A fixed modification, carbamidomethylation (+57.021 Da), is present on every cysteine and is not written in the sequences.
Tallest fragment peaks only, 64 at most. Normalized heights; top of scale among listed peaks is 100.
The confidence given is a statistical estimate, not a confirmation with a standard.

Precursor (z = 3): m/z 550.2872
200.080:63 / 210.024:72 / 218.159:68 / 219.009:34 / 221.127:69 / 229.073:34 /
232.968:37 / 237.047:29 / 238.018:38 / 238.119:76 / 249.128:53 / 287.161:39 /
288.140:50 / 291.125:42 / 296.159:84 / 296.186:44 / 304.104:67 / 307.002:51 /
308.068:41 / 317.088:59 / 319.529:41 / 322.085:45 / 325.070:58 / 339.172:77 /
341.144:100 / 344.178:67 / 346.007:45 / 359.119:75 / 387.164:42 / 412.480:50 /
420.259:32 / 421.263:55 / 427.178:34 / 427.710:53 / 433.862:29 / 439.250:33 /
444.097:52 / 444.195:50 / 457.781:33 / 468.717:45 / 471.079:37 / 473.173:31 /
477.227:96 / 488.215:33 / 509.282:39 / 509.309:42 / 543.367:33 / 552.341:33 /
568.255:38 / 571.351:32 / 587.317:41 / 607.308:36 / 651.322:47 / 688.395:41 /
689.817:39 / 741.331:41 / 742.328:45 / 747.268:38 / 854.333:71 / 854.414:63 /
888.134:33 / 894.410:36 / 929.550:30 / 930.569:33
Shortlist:
1. ELLTLLIDCTSNEK | 60%
Neutral mass: 1647.840 Da
Fragment annotation: 427.18 y(7)²⁺; 439.25 b(4)-H2O; 477.23 y(4); 552.34 b(5)-H2O

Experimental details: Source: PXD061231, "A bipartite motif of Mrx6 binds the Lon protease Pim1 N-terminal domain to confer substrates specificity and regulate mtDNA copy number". The sample was prepared from Saccharomyces cerevisiae. Sample details: material: mitochondria. The protease used was trypsin. Data acquired on impact II. These are deconvoluted peaks, so an ion of higher charge, the precursor included, can appear at its 1+ m/z.